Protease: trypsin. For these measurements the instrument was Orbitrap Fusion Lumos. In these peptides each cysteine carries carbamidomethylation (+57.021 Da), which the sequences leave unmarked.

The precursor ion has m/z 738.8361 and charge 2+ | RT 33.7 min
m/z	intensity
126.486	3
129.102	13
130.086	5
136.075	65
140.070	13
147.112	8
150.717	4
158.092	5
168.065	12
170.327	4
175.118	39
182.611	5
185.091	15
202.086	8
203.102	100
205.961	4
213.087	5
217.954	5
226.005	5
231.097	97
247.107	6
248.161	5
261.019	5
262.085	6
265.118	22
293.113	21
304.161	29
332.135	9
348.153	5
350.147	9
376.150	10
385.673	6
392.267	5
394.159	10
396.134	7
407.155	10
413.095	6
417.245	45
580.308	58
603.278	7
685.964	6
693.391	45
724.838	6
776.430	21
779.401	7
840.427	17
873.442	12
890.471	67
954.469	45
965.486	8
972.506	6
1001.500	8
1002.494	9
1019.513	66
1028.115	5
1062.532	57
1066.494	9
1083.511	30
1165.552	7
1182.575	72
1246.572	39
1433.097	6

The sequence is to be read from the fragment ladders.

A precursor at m/z 738.8361 with charge 2+ means a neutral mass of 1475.658 Da.

In the y series, reading runs from the C-terminus and begins at water plus a proton (19.018):
y1 175.118: +156.100 = R
y2 304.161: +129.043 = E
y3 417.245: +113.084 = L/I
y4 580.308: +163.063 = Y
y5 693.391: +113.083 = L/I
y6 840.427: +147.036 = M(+15.99)
y7 954.469: +114.042 = N
y8 1083.511: +129.042 = E
y9 1246.572: +163.061 = Y
Delta (MH+ - last y): 230.09 = a gap (could be E + T, or M + V, in either order)

Starting from a proton (1.007), the b series reads from the N-terminus:
b2 231.097: +230.090 = a gap (could be E + T, or M + V, in either order)
b3 394.159: +163.062 = Y

Reading, N- to C-terminus: <230.090>YENM(+15.99)LYLER (unresolved stretches are given as masses). L stands for leucine or isoleucine, which have the same mass.

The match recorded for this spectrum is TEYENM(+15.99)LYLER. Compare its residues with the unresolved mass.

TE accounts for the 230.090 gap (calc. 230.090).
Peptide mass: 1475.660 Da (calculated).

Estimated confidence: 99%
Peak labels: 203.102 -> a2 | 231.097 -> b2 | 1182.575 -> y9-CH4SO | 890.471 -> y7-CH4SO | 1019.513 -> y8-CH4SO | 136.075 -> imm(Y) | 580.308 -> y4 | 954.469 -> y7 | 417.245 -> y3 | 693.391 -> y5 | 1246.572 -> y9 | 175.118 -> y1 | 1083.511 -> y8 | 304.161 -> y2 | 265.118 -> EY-CO internal | 776.430 -> y6-CH4SO | 293.113 -> EY internal | 840.427 -> y6 | 376.150 -> b3-H2O | 394.159 -> b3 | 407.155 -> YEN internal | 1066.494 -> y8-NH3 | 262.085 -> NM(+15.99) internal | 213.087 -> b2-H2O | 158.092 -> y1-NH3